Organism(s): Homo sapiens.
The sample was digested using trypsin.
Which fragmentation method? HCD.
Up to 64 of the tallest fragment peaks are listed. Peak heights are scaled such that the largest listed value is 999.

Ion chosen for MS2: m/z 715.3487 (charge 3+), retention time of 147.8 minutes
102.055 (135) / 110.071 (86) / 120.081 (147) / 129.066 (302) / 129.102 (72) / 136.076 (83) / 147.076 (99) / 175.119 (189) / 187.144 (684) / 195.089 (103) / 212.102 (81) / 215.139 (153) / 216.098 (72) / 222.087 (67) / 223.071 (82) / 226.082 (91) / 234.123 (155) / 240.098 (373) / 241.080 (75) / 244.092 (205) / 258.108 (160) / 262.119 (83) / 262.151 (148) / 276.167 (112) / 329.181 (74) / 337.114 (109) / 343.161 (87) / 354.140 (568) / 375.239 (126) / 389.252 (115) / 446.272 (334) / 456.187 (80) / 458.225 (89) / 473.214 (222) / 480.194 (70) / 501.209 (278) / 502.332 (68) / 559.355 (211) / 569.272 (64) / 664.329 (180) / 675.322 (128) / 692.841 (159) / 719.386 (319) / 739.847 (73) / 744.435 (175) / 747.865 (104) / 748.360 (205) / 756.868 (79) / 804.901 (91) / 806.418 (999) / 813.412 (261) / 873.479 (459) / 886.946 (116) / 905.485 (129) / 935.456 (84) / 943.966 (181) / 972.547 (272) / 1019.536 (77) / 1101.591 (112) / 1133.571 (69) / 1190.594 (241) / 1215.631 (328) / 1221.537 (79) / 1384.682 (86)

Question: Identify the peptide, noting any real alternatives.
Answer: EQNFLQGHGNNVSC[Carbamidomethyl]LAISR, 0.99

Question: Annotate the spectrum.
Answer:
102.06,a1
110.07,immonium H
120.08,immonium F
175.12,y1
195.09,GH internal
234.12,NF-CO internal
240.10,b2-H2O
241.08,b2-NH3
258.11,b2
262.12,NF internal
262.15,y2
354.14,b3-H2O
375.24,y3
446.27,y4
501.21,b4-H2O
559.36,y5
664.33,y12²⁺
692.84,y13²⁺
719.39,y6
747.87,y14-H2O²⁺
748.36,y14-NH3²⁺
756.87,y14²⁺
804.90,y15-NH3²⁺
806.42,y7
813.41,y15²⁺
886.95,y16²⁺
905.49,y8
935.46,y17-NH3²⁺
943.97,y17²⁺
1019.54,y9
1133.57,y10
1190.59,y11
1221.54,b11-H2O
1384.68,y13

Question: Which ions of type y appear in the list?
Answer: y1, y2, y3, y4, y5, y6, y7, y8, y9, y10, y11, y12, y13, y14, y15, y16 and y17.

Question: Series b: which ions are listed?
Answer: b2.

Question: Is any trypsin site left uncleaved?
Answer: No missed sites.